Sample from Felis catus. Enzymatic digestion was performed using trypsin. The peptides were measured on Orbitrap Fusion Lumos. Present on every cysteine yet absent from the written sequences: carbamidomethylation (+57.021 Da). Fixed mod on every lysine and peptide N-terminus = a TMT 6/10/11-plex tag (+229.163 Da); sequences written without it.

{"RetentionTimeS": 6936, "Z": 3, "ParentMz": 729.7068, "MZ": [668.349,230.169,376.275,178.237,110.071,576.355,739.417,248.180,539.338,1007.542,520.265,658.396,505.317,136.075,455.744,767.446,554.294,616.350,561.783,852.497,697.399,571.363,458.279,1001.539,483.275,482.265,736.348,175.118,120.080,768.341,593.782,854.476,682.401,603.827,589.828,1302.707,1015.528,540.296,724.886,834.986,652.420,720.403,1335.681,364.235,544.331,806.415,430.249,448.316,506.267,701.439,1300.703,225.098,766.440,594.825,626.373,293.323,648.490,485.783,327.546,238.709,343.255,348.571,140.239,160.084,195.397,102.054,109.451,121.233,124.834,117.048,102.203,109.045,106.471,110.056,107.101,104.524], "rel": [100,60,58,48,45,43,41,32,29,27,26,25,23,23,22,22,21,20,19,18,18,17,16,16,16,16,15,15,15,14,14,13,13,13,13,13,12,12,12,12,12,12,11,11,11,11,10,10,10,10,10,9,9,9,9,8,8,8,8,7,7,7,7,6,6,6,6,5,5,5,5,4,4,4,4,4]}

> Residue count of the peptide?
Peptide length = 14 residues.

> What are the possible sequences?
DLISHDEM[Oxidation]FSDIYK [almost certain, 99%]

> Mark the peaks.
102.05: imm(E); 110.07: imm(H); 120.08: imm(F); 136.08: imm(Y); 230.17: intact tag; 376.28: y1; 455.74: b6(2+); 458.28: b2; 520.27: b7(2+); 539.34: y2; 571.36: b3; 593.78: b8(2+); 652.42: y3; 658.40: b4; 767.45: y4; 768.34: b11(2+); 854.48: y5; 1001.54: y6
Likely interfering peptide: RFGFPEGSVELYAEK (3+), giving 505.32: y2; 576.36: y3; 739.42: y4; 852.50: y5; 1335.68: b10